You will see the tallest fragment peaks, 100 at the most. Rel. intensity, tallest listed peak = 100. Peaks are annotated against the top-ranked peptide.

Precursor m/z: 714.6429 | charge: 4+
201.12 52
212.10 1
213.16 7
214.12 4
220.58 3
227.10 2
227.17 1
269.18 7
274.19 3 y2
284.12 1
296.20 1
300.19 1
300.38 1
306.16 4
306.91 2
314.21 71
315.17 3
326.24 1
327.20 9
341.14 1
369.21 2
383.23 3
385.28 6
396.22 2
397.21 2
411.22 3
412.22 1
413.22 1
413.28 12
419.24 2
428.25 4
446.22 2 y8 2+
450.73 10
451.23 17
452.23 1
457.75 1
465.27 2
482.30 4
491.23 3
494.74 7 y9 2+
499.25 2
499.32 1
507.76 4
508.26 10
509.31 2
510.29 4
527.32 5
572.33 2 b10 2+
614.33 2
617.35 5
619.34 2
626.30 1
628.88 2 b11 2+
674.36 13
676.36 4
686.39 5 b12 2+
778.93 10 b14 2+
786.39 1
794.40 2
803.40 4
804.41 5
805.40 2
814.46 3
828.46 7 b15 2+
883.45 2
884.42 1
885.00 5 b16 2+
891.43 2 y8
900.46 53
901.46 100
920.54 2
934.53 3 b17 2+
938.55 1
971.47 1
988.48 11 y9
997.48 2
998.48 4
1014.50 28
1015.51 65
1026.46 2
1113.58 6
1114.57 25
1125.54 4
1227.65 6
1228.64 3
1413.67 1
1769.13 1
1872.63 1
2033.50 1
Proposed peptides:
- RVVLRGEVAYIDGQVLVPPGYGQDVR (prob. 0.90)
Modifications: none
Formula: C128H207N37O37
Calculated mass: 2854.5454 Da
Explained intensity: 9%
Bonds covered: 9 of 25
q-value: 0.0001
Source protein: Multifunctional protein CAD (CAD, P27708)
Location: 1785-1810
Organism: Homo sapiens
Neutral mass: 2854.542 Da

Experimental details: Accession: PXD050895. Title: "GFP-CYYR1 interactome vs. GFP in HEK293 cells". The sample was obtained from Homo sapiens. Digestion: trypsin. Instrument = Q Exactive HF-X; fragmentation = HCD.